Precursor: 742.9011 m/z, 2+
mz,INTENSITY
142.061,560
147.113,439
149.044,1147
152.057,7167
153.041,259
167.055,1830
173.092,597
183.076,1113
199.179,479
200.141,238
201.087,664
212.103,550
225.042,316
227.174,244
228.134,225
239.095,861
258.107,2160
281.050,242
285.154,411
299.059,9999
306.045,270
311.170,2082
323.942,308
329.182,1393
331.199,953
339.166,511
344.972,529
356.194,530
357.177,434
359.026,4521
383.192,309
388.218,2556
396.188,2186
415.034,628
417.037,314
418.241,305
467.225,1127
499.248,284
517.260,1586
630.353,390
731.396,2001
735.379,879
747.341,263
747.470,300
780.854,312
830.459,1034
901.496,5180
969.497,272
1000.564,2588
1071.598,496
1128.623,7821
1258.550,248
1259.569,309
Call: EAGVGAVAVTIEGPSK - confident, 99%
Calculated monoisotopic mass: 1483.7882 Da; Mass error: -0.4 ppm; Explained intensity: 49%; Backbone bonds with an ion: 12 of 15; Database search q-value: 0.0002; Source protein: Calponin-homology (CH) domain-containing protein (fln-1, U4PBJ9); Position in protein: 1881-1896
Peak annotations:
- y12, 1128.623
- y9, 901.496
- y10, 1000.564
- y4, 388.218
- b5-H2O, 396.188
- b3, 258.107
- y7, 731.396
- y5, 517.260
- a4, 329.182
- b6-H2O, 467.225
- b2-H2O, 183.076
- y8, 830.459
- y3, 331.199
- b2, 201.087
- a2, 173.092
- b4-H2O, 339.166
- y11, 1071.598
- y1, 147.113
- b4, 357.177
- int AGVG, 285.154
- y5-H2O, 499.248
- int AGV, 228.134

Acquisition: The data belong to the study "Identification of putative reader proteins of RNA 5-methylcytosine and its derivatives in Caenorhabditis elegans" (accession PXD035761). Source species: Caenorhabditis elegans. Sample details: material: whole worm lysate, RNA bait pulldown; time: gravid adult; medium: NGM plates with E. coli HB101. Proteolysis: trypsin. Instrument used: Q Exactive. Where isotope peaks gave a fragment's charge, it was converted to its singly charged m/z.